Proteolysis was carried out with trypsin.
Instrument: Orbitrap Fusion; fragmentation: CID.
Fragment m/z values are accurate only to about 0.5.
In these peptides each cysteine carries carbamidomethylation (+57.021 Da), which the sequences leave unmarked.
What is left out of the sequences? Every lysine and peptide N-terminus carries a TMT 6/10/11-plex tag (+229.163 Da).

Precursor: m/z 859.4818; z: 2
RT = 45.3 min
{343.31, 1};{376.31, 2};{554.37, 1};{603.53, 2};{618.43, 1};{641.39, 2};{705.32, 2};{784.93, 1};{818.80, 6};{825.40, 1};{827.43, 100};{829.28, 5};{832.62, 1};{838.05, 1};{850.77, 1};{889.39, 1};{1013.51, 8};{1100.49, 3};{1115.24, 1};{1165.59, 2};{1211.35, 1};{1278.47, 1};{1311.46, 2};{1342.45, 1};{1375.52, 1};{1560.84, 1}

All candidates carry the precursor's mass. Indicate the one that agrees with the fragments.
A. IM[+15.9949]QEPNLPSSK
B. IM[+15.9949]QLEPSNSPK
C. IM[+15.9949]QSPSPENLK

IM[+15.9949]QSPSPENLK, listed as C.

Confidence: 99%
Annotated peaks:
1013.51 y7
829.28 y5
1100.49 y8
603.53 y3
705.32 b4
889.39 b6